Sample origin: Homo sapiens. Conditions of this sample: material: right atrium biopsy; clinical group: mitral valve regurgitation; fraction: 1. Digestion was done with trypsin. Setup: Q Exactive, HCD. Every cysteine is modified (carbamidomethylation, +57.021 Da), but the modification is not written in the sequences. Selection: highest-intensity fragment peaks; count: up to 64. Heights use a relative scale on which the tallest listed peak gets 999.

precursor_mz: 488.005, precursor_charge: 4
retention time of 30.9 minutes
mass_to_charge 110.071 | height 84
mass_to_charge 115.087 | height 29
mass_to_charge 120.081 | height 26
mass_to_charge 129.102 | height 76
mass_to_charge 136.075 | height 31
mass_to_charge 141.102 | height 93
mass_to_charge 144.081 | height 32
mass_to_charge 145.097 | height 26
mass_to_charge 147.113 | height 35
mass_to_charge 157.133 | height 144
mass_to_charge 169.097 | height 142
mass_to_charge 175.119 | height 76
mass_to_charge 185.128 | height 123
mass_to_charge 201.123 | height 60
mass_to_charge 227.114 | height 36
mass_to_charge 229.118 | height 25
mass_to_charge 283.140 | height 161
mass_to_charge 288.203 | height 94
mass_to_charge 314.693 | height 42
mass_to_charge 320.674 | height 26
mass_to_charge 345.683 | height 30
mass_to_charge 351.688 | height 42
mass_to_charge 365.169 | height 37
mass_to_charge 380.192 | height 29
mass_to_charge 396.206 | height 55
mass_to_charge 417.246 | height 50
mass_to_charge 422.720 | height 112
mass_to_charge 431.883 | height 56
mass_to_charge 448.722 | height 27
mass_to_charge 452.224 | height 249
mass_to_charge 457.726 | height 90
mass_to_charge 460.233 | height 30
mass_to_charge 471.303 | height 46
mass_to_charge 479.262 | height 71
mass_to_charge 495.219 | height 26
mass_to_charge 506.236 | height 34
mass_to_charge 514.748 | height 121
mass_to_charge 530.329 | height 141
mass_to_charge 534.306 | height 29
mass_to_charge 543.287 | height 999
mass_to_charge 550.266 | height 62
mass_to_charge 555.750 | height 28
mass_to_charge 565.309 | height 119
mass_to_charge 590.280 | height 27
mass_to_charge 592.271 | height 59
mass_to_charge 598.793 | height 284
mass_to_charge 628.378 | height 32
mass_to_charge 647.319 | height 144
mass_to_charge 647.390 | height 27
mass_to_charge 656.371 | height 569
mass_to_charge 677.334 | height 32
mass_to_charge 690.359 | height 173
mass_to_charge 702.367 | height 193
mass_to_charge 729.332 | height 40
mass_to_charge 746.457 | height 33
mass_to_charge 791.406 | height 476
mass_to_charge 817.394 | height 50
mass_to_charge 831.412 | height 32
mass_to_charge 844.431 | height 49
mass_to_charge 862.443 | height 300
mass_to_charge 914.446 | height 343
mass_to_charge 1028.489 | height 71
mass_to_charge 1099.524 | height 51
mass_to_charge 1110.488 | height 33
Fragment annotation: 175.12 -> y1 | 452.22 -> y4 | 565.31 -> y5 | 702.37 -> y6 | 351.69 -> y6^2 | 817.39 -> y7 | 914.45 -> y8 | 457.73 -> y8^2 | 1028.49 -> y9 | 514.75 -> y9^2 | 1099.52 -> y10 | 550.27 -> y10^2 | 598.79 -> y11^2 | 647.32 -> y12^2 | 431.88 -> y12^3 | 543.29 -> b5 | 656.37 -> b6 | 448.72 -> y8-H2O^2 | 506.24 -> y9-NH3^2 | 590.28 -> y11-NH3^2 | 844.43 -> y16-H2O^2 | 227.11 -> b2-NH3 | 628.38 -> a6 | 141.10 -> int PA-CO | 157.13 -> int IA-CO | 169.10 -> int PA | 185.13 -> int IA | 201.12 -> int DL-CO | 229.12 -> int DL | 283.14 -> int PAN | 380.19 -> int PPAN | 495.22 -> int PANPD | 592.27 -> int PPANPD | 110.07 -> imm. H | 136.08 -> imm. Y
Possible identities:
  SRIADLPPANPDHIGGYR (0.99)
Chemical formula: C85H133N27O26 | Explained intensity: 68% | Bond coverage: 11 of 17 | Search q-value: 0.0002 | Observed mass: 1947.991 Da | Order not shown by the fragments: S1-D5, G15-Y17